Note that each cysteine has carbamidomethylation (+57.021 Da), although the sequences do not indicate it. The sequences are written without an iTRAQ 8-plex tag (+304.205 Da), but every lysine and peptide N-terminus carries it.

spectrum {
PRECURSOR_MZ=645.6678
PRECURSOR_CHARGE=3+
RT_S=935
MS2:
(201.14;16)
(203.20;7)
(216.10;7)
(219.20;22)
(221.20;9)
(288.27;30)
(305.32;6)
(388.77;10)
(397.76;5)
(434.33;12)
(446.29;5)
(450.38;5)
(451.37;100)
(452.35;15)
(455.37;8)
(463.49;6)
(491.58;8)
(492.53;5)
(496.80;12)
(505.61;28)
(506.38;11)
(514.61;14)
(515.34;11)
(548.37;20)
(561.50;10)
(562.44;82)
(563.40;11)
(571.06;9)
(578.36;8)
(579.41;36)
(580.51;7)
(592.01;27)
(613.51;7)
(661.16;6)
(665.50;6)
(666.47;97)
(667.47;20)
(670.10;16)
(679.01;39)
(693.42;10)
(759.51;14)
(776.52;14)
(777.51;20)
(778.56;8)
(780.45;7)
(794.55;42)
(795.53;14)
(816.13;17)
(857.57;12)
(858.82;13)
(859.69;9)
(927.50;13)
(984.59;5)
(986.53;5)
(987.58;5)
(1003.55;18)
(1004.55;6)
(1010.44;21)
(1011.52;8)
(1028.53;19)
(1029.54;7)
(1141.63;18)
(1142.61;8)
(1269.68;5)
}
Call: GTDDSM(ox)TLQSQK (99%)
Modified residues: oxidation on M6
Matched intensity: 59%
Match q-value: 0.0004
Neutral mass: 1933.982 Da
Order not shown by the fragments: G1-T2
Annotation:
- 451.37: y1
- 579.41: y2
- 666.47: y3
- 794.55: y4
- 397.76: y4++
- 463.49: b2
- 693.42: b4
- 780.45: b5
- 927.50: b6
- 1028.53: b7
- 1141.63: b8
- 1269.68: b9
- 679.01: b10++
- 434.33: y1-NH3
- 561.50: y2-H2O
- 776.52: y4-H2O
- 777.51: y4-NH3
- 455.37: b6-H2O++
- 670.10: b10-H2O++
- 562.44: b8-H2O++ or y2-NH3
- 452.35: y1 iso1
- 580.51: y2 iso1
- 667.47: y3 iso1
- 795.53: y4 iso1
- 1029.54: b7 iso1
- 1142.61: b8 iso1

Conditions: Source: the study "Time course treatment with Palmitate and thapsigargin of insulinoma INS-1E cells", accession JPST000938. Sample organism: Rattus rattus. The sample: material: INS-1E insulinoma cells; strain: INS-1E. Protease used: trypsin. These are CID spectra acquired on LTQ Orbitrap Velos. Fragment m/z values are accurate only to about 0.5.